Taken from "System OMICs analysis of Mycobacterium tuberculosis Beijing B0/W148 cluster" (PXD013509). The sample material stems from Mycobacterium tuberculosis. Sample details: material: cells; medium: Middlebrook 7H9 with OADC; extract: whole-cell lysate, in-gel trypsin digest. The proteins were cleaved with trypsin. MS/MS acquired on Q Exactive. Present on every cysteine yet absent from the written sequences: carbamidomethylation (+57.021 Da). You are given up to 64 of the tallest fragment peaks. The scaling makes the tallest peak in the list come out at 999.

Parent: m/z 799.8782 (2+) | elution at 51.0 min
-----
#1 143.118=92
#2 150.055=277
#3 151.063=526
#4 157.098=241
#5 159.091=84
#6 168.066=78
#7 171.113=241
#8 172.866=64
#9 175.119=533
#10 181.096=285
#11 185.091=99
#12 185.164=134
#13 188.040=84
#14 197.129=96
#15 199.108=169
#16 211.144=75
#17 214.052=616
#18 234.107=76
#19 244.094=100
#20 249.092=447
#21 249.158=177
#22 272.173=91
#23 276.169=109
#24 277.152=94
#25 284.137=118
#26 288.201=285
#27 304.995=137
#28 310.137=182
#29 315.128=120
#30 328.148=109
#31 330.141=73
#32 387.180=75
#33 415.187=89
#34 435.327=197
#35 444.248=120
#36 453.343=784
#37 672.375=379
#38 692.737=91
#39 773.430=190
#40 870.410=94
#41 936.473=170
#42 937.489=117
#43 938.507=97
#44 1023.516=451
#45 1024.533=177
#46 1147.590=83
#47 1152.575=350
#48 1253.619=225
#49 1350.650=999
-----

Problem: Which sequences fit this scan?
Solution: TM[+15.9949]PTESYTPWITR (near certain, 99%)

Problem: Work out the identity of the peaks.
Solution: 175.12 (y1) | 276.17 (y2) | 672.38 (y5) | 773.43 (y6) | 1023.52 (y8) | 1152.58 (y9) | 1253.62 (y10) | 1350.65 (y11) | 249.09 (b2) | 185.09 (b2-CH4SO) | 310.14 (PTE-H2O internal) | 328.15 (PTE internal) | 159.09 (imm. W)

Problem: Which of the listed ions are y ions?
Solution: y1, y2, y5, y6, y8, y9, y10 and y11.

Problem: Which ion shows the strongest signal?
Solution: Ion: y11. m/z: 1350.650. Corresponds to the last 11 residues (PTESYTPWITR), charge 1+.

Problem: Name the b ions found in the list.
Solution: b2.